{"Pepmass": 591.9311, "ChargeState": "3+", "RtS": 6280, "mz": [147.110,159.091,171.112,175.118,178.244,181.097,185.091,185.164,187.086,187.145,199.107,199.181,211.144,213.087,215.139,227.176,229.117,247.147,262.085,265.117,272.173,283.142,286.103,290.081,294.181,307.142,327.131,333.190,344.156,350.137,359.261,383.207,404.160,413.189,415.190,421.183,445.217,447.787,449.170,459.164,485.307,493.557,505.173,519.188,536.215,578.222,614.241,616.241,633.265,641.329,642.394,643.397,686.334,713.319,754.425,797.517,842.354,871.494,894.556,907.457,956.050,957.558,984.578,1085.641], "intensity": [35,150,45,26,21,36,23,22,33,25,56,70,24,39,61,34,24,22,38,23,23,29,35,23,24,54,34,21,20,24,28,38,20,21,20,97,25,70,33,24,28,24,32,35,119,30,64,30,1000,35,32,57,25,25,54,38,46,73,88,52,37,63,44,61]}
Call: N[+0.9840]STYFVEWIPDNC[+57.0215]K
Confidence: good, 95%
Mods: deamidation on N1 and carbamidomethylation on C13
Molecular formula: C80H112N18O26S
Precursor mass error: -0.1 ppm
Matched intensity: 54%
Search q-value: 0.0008
Source protein: Tubulin beta chain (g.28965, A0A1B6FQ04)
Position in protein: 337-350
Measured neutral mass: 1772.771 Da
Peak identities: 147.110 y1; 159.091 Imm-W; 185.091 internal-PD-CO; 211.144 internal-IP; 213.087 internal-PD; 229.117 internal-VE; 265.117 internal-TY; 286.103 b3-H2O; 307.142 y2; 327.131 internal-PDN; 404.160 y3-NH3; 421.183 y3; 449.170 b4-H2O; 519.188 y4-NH3; 536.215 y4; 614.241 b5; 616.241 y5-NH3; 633.265 y5; 713.319 b6; 842.354 b7

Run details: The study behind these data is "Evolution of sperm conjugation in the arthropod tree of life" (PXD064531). Sample details: organism: Cuerna striata; material: spermatostyles (pooled from several males); extract: SDS-PAGE gel slice, in-gel tryptic digest; fraction: gel slice 2. Cleavage enzyme: trypsin. Recorded on Orbitrap Fusion Lumos.